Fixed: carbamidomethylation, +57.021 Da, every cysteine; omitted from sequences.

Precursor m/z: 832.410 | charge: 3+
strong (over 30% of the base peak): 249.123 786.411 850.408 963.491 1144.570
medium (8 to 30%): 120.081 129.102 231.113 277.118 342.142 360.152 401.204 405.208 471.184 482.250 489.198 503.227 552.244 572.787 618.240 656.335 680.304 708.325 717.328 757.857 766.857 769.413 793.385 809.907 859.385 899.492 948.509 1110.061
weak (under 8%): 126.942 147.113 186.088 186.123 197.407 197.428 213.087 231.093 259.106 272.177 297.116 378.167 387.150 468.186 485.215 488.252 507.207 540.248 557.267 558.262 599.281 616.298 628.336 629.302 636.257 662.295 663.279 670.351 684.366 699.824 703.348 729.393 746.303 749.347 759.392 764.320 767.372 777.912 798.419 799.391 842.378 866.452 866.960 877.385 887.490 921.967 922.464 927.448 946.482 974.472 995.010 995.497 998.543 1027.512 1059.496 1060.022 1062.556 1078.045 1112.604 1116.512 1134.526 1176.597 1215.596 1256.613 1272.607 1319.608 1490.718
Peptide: EFTEEQLKEGQNVIGLQM[+15.9949]GSNK
Probability correct: 99%
Runners-up: -
Modified residues: oxidation on M18 | Molecular formula: C105H171N29O39S | Calculated mass: 2494.2010 Da | Intensity explained: 67%
Marked peaks: {"Imm-F": 120.081, "y1-H2O": 129.102, "y1": 147.113, "int. GQ": 186.088, "a2": 249.123, "b2-H2O": 259.106, "b2": 277.118, "b3-H2O": 360.152, "b3": 378.167, "int. EEQ": 387.150, "y4": 405.208, "y9++": 482.250, "b4-H2O": 489.198, "b4": 507.207, "y5": 552.244, "b5-H2O": 618.240, "b5": 636.257, "y6-H2O": 662.295, "y6-NH3": 663.279, "y6": 680.304, "b12-H2O++": 708.325, "b12++": 717.328, "b6-H2O": 746.303, "b13-H2O++": 757.857, "b6": 764.320, "b13++": 766.857, "y15-CH4SO++": 777.912, "y8-CH4SO": 786.411, "y7": 793.385, "y15++": 809.907, "y8": 850.408, "b7-H2O": 859.385, "y16++": 866.452, "y16++ iso1": 866.960, "b7": 877.385, "y9-CH4SO": 899.492, "y17-NH3++": 921.967, "y17-NH3++ iso1": 922.464, "y9": 963.491, "y18++": 995.010, "y10": 1062.556, "y20-CH4SO++": 1078.045, "y20++": 1110.061, "y11-CH4SO": 1112.604, "b9-H2O": 1116.512, "b9": 1134.526, "y11": 1176.597, "b11": 1319.608, "y14": 1490.718}

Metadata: Cleaved with trypsin. For these spectra the fragmentation method was HCD.